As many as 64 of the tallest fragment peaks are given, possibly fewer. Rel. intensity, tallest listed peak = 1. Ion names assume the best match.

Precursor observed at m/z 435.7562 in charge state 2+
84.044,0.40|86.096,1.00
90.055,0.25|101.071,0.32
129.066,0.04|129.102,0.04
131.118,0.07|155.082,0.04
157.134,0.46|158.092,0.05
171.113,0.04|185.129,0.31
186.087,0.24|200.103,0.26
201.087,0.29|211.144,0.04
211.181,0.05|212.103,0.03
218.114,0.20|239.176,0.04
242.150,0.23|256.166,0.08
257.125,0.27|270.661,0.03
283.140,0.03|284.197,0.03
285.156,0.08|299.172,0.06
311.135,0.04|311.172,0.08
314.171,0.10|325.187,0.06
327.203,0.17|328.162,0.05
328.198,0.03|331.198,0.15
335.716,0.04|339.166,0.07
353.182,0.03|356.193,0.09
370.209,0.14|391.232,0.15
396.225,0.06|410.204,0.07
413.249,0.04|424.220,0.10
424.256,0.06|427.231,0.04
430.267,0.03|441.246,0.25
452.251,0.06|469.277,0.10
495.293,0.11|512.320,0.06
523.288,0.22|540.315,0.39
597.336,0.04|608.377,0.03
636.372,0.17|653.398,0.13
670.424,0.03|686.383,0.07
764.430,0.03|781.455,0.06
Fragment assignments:
imm. L/I: 86.096
a2: 157.134
imm. Q-NH3: 84.044
b6: 540.315
imm. Q: 101.071
b2: 185.129
y2-NH3: 201.087
ANA internal: 257.125
y2-H2O: 200.103
b5: 441.246
y1: 90.055
AN internal: 186.087
LQ internal: 242.150
b6-NH3: 523.288
y2: 218.114
b7-NH3: 636.372
y3: 331.198
b4: 370.209
b7: 653.398
y3-NH3: 314.171
b5-NH3: 424.220
ANAV internal: 356.193
NAV internal: 285.156
b3: 256.166
y7: 686.383
LAN internal: 299.172
b8: 781.455
a6: 512.320
AN-CO internal: 158.092
a5: 413.249
AV internal: 171.113
b4-NH3: 353.182
b8-NH3: 764.430
y4: 430.267
AVL internal: 284.197
Call: ALANAVLQA - 99%
Molecular formula: C38H67N11O12
Precursor mass error: +0.9 ppm
Intensity explained: 79%
Cleavages seen: 7 of 8
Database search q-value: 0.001
Species: Homo sapiens
Stretches of unproven order: A1-L2

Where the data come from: The sample derives from Homo sapiens. The spectra come from peptides that were not subjected to protease digestion. Spectra were acquired by HCD fragmentation; the instrument was Orbitrap Fusion.